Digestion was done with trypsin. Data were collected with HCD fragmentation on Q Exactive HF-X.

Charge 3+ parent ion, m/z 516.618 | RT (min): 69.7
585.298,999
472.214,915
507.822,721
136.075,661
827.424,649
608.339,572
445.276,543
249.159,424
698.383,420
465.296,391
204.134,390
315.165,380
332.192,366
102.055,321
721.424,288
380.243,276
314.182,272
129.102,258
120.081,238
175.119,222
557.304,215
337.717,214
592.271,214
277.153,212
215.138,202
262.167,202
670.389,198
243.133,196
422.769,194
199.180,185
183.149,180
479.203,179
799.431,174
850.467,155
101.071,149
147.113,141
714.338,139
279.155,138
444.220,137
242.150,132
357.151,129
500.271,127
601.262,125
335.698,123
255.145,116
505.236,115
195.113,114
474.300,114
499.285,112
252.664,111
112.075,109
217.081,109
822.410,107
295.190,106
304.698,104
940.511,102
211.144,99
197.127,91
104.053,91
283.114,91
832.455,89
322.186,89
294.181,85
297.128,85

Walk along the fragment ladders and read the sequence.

The precursor sits at m/z 516.618 with charge 3+, so the neutral mass is 1546.832 Da.

The y ladder begins at 19.018 (water plus a proton) and is read from the C-terminus:
y1 147.113: +128.095 = K
y2 204.134: +57.021 = G
y3 332.192: +128.058 = Q
y4 445.276: +113.084 = L/I
y5 608.339: +163.063 = Y
y6 721.424: +113.085 = L/I
y7 850.467: +129.043 = E
Last y ion to MH+: 697.37 = a gap that this step does not resolve

b series, reading in from the N-terminus, initial value a proton (1.007):
b? 472.214: +471.207 = a gap that this step does not resolve
b? 585.298: +113.084 = L/I
b? 698.383: +113.085 = L/I
b? 827.424: +129.041 = E
b? 940.511: +113.087 = L/I

These steps get as far as <gap 471.207>LLELYLQGK, leaving the gaps open. L stands for leucine or isoleucine, which have the same mass.

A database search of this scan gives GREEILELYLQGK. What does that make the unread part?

The gap of 471.207 is GREE, calculated 471.208.
The whole peptide comes to 1546.836 Da, against 1546.832 measured.

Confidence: 99%
Peak annotations: 101.07 is imm. Q; 102.06 is imm. E; 129.10 is y1-18; 136.08 is imm. Y; 147.11 is y1; 204.13 is y2; 215.14 is int. EI-28; 242.15 is int. LQ; 243.13 is int. EI; 249.16 is int. LY-28; 277.15 is int. LY; 314.18 is y3-18; 315.17 is y3-17; 332.19 is y3; 444.22 is a4; 445.28 is y4; 472.21 is b4; 557.30 is a5; 585.30 is b5; 608.34 is y5; 670.39 is a6; 698.38 is b6; 721.42 is y6; 799.43 is a7; 827.42 is b7; 832.46 is y7-18; 850.47 is y7; 940.51 is b8